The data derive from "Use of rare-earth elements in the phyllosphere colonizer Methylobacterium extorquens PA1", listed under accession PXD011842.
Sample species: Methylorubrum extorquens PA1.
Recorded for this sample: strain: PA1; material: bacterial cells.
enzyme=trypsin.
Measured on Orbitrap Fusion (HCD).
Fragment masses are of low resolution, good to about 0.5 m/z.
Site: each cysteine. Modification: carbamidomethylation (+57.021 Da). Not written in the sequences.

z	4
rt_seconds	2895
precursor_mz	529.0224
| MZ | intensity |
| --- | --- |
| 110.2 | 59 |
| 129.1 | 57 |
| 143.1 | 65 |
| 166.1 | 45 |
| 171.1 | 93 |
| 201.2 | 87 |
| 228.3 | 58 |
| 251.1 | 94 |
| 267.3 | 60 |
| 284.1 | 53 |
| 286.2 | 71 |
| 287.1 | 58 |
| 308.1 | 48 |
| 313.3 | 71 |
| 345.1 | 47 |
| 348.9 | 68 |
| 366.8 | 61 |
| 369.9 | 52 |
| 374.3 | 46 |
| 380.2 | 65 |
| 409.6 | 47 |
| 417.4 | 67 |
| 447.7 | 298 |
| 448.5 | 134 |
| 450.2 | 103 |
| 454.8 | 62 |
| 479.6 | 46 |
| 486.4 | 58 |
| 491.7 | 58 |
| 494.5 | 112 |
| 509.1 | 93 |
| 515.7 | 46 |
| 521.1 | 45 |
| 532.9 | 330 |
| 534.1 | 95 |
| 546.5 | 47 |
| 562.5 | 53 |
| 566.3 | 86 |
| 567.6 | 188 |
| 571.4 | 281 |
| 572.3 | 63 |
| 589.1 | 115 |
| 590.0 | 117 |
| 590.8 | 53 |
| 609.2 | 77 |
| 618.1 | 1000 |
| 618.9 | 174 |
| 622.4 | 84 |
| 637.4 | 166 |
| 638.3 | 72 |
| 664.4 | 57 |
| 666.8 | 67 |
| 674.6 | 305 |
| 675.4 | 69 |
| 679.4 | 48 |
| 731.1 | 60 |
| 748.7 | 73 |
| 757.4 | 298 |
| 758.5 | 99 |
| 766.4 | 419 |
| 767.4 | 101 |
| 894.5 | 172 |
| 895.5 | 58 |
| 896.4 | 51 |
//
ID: LHEGEAELGLGIHGEPGIER
Confidence: 99%
Modifications: none; Backbone bonds with an ion: 11 of 19; Source protein: Dihydroxyacetone kinase (Glycerone kinase) (dhaK, A0A2N9AWM6); Residues: 205-224; Taxon: Methylorubrum extorquens
Ion assignments: 417.4: y3, 571.4: y5, 757.4: y7, 894.5: y8, 447.7: y8++, 532.9: y10++, 618.1: y12++, 674.6: y13++, 450.2: y13+++, 251.1: b2, 380.2: b3, 566.3: b5, 637.4: b6, 766.4: b7, 110.2: imm H, 572.3: y5 13C, 638.3: b6 13C, 758.5: y7 13C, 767.4: b7 13C, 895.5: y8 13C